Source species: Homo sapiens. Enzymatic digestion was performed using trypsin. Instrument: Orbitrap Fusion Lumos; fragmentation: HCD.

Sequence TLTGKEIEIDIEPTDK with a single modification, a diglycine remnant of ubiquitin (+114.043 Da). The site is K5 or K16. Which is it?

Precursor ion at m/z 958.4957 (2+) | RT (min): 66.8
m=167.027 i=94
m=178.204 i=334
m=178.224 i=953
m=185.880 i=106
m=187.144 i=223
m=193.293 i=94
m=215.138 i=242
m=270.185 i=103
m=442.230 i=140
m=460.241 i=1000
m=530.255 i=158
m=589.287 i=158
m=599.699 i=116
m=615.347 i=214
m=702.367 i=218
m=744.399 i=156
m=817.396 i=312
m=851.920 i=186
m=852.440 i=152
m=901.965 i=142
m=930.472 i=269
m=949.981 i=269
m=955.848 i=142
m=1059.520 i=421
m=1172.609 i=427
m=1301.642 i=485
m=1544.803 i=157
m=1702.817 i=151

K5 is the modified position, so the peptide reads TLTGK[+114.0429]EIEIDIEPTDK. Evidence: y(4) at 460.241, y(10) at 1172.609 and y(11) at 1301.642. Fits K5. Does not fit K16.

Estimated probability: 99%
Peak annotations: {"y(4)": 460.241, "y(11)": 1301.642, "y(10)": 1172.609, "y(9)": 1059.520, "y(7)": 817.396, "p-17(2+)": 949.981, "y(8)": 930.472, "b(2)": 215.138, "a(2)": 187.144, "y(6)": 702.367, "b(5)": 615.347, "y(9)(2+)": 530.255, "y(5)": 589.287, "b(6)": 744.399, "y(4)-18": 442.230}